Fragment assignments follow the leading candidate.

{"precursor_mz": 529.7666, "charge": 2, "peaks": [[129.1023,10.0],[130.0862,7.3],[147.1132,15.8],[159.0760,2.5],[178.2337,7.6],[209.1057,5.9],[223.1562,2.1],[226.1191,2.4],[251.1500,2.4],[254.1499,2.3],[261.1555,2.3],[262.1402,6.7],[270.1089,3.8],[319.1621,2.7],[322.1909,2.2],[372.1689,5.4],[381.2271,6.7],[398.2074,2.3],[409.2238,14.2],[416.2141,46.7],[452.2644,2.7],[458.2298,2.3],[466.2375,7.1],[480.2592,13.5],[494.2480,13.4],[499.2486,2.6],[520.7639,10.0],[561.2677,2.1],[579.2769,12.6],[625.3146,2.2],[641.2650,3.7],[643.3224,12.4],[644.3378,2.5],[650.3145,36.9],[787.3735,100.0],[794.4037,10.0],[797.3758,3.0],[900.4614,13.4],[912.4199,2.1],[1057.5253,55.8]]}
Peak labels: 129.1023 = y1-H2O, 130.0862 = y1-NH3, 147.1132 = y1, 159.0760 = b2, 209.1057 = HA internal, 223.1562 = IH-CO internal, 251.1500 = IH internal, 254.1499 = b3-H2O, 262.1402 = y2, 270.1089 = PGD internal, 319.1621 = y3, 372.1689 = HAY internal, 381.2271 = a4, 398.2074 = y4-H2O, 409.2238 = b4, 416.2141 = y4, 452.2644 = a5, 480.2592 = b5, 494.2480 = y9(2+), 520.7639 = prec-H2O(2+), 561.2677 = y5-H2O, 579.2769 = y5, 625.3146 = b6-H2O, 643.3224 = b6, 650.3145 = y6, 787.3735 = y7, 900.4614 = y8, 912.4199 = b9
Interpretation: ASIHAYPGDK (confidence 99%)
Chemical formula: C47H71N13O15; Monoisotopic mass: 1057.5193 Da; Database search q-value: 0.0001; Source protein: 5-oxoprolinase (LOC113494140, A0A7E5VIG4); Measured neutral mass: 1057.519 Da

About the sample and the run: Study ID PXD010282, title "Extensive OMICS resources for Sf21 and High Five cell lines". Organisms in this study: Spodoptera frugiperda and Trichoplusia ni. Sample details: strain: High Five; material: cells; extract: tryptic peptides, high pH reversed-phase prefractionated; method: MaxQuant Andromeda peak list, HCD FTMS. Protease used: trypsin. Fragments with a clear isotope pattern were recalculated as singly charged ions.